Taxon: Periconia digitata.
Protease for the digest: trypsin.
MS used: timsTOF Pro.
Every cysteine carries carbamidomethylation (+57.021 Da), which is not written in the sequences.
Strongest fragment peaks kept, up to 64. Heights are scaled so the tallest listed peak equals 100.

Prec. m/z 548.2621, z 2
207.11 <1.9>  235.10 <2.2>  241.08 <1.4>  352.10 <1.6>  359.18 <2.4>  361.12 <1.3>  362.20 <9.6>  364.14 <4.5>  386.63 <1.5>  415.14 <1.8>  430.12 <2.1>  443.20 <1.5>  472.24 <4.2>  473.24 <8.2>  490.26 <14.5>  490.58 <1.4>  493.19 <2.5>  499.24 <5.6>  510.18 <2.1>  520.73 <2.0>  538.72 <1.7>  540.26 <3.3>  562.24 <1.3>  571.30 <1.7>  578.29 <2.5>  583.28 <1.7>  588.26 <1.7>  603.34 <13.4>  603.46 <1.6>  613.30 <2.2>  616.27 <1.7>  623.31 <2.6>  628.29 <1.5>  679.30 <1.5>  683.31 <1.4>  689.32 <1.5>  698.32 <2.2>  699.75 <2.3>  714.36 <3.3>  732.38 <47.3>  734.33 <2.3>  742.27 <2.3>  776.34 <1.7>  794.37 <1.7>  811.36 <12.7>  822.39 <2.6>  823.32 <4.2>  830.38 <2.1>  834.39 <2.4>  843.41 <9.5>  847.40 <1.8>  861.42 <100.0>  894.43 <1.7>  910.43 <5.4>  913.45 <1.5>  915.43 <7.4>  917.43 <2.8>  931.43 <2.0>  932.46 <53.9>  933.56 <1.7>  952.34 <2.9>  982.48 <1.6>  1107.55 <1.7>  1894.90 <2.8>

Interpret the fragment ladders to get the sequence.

A precursor at m/z 548.2621 with charge 2+ means a neutral mass of 1094.510 Da.

y ladder from the C-terminus, baseline water + proton = 19.018:
y? 362.20: +343.18 = a gap (residues unknown)
y? 490.26: +128.06 = Q
y? 603.34: +113.08 = L/I
y? 732.38: +129.04 = E
y? 861.42: +129.04 = E
y? 932.46: +71.04 = A
From the final y ion to the full peptide (MH+): 163.06 = Y

Starting from a proton (1.007), the b series reads from the N-terminus:
b2 235.10: +234.09 = a gap that may be A + Y, or F + S, or H + P (this step gives no order)
b3 364.14: +129.04 = E
b4 493.19: +129.05 = E
b6 734.33: +241.14 = a gap that may be L/I + Q (this step gives no order)
MH+ minus water minus the last b ion: 343.18 = a gap (residues unknown)

These steps get as far as YAEELQ[343.18 Da], leaving the gaps open. L is written for L/I.

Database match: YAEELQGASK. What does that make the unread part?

- GASK: calculated 343.186, observed 343.18
Its calculated mass is 1094.524 Da, and the precursor gives 1094.510.

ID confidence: 99%
Matched peaks: 362.20 = y4 | 490.26 = y5 | 603.34 = y6 | 732.38 = y7 | 861.42 = y8 | 932.46 = y9 | 235.10 = b2 | 364.14 = b3 | 493.19 = b4 | 734.33 = b6 | 473.24 = y5-NH3 | 714.36 = y7-H2O | 843.41 = y8-H2O | 915.43 = y9-NH3 | 588.26 = b5-H2O | 931.43 = b9-H2O